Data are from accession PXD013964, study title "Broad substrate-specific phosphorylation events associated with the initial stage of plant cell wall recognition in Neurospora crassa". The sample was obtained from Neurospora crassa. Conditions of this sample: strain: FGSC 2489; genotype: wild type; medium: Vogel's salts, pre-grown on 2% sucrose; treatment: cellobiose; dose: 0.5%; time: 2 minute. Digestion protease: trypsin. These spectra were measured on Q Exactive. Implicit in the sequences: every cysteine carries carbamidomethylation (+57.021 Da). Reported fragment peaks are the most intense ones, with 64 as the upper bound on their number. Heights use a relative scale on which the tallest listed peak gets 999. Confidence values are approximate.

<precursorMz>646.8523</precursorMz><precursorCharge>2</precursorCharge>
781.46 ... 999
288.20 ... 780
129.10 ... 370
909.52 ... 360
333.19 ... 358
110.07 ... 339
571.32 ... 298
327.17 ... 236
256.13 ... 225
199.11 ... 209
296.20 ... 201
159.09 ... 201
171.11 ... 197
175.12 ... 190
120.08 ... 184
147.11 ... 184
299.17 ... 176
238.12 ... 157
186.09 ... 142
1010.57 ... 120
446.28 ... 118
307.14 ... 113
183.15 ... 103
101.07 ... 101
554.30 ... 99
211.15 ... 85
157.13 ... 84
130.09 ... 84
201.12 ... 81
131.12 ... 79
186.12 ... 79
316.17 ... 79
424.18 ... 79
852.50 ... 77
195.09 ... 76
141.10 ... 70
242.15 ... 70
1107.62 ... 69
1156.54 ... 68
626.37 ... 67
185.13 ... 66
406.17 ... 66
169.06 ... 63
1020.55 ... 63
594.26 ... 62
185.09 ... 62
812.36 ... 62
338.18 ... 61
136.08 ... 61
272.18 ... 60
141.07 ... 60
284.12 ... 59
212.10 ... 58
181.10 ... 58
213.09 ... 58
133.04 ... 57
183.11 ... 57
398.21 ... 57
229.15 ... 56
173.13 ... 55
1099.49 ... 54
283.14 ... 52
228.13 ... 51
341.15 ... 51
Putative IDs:
* ANPTGAPIPADLR | near certain
Mods: none
Elemental formula: C56H93N17O18
Theoretical neutral mass: 1291.6884 Da
Share of listed intensity explained: 44%
Cleavages seen: 8 of 12
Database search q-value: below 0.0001
Protein match: Aminopeptidase (NCU02319, Q7S416)
Position in protein: 867-879
Precursor neutral mass: 1291.690 Da
Order taken from the database: A1-N2, P7-I8, P9-D11
Fragment matches:
781.46 ... 999 y7
288.20 ... 780 y2
129.10 ... 370 unassigned
909.52 ... 360 y9
333.19 ... 358 unassigned
110.07 ... 339 unassigned
571.32 ... 298 y5
327.17 ... 236 int(PTGA)
256.13 ... 225 int(PTG)
199.11 ... 209 unassigned
296.20 ... 201 unassigned
159.09 ... 201 unassigned
171.11 ... 197 unassigned
175.12 ... 190 y1
120.08 ... 184 unassigned
147.11 ... 184 unassigned
299.17 ... 176 unassigned
238.12 ... 157 int(PTG-H2O)
186.09 ... 142 b2
1010.57 ... 120 y10
446.28 ... 118 unassigned
307.14 ... 113 unassigned
183.15 ... 103 unassigned
101.07 ... 101 unassigned
554.30 ... 99 y5-NH3
211.15 ... 85 unassigned
157.13 ... 84 unassigned
130.09 ... 84 unassigned
201.12 ... 81 unassigned
131.12 ... 79 unassigned
186.12 ... 79 unassigned
316.17 ... 79 unassigned
424.18 ... 79 b5-NH3
852.50 ... 77 y8
195.09 ... 76 unassigned
141.10 ... 70 unassigned
242.15 ... 70 unassigned
1107.62 ... 69 y11
1156.54 ... 68 unassigned
626.37 ... 67 unassigned
185.13 ... 66 unassigned
406.17 ... 66 unassigned
169.06 ... 63 b2-NH3
1020.55 ... 63 unassigned
594.26 ... 62 unassigned
185.09 ... 62 unassigned
812.36 ... 62 unassigned
338.18 ... 61 unassigned
136.08 ... 61 unassigned
272.18 ... 60 unassigned
141.07 ... 60 unassigned
284.12 ... 59 int(PAD)
212.10 ... 58 unassigned
181.10 ... 58 unassigned
213.09 ... 58 unassigned
133.04 ... 57 unassigned
183.11 ... 57 unassigned
398.21 ... 57 unassigned
229.15 ... 56 unassigned
173.13 ... 55 unassigned
1099.49 ... 54 unassigned
283.14 ... 52 b3
228.13 ... 51 unassigned
341.15 ... 51 unassigned